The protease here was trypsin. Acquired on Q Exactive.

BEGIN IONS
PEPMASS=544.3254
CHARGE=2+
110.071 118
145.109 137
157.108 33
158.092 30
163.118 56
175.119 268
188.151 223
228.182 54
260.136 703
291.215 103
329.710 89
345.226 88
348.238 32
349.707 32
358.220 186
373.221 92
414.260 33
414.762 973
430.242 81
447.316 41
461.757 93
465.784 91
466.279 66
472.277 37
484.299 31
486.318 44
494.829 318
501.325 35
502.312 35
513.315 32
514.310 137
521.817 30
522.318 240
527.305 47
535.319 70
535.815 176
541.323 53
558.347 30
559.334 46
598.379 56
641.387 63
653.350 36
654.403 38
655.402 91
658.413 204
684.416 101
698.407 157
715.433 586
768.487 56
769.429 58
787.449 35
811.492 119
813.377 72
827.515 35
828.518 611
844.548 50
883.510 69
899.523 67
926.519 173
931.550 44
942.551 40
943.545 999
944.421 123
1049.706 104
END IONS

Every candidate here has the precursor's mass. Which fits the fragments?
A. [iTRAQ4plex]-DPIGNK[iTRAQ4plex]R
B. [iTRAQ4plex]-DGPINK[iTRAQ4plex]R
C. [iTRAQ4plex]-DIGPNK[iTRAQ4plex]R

C ([iTRAQ4plex]-DIGPNK[iTRAQ4plex]R).

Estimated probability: 0.99
Identified fragments: {"145.109": "tag ion", "157.108": "y1-18", "158.092": "y1-17", "175.119": "y1", "260.136": "b1", "329.710": "y4^2", "345.226": "a2", "349.707": "y5-17^2", "358.220": "y5^2", "373.221": "b2", "414.762": "y6^2", "430.242": "b3", "447.316": "y2", "484.299": "int. PNK[iTRAQ4plex]", "535.319": "parent-18^2", "535.815": "parent-17^2", "541.323": "int. GPNK[iTRAQ4plex]", "641.387": "y4-17", "658.413": "y4", "698.407": "y5-17", "715.433": "y5", "811.492": "y6-17", "828.518": "y6"}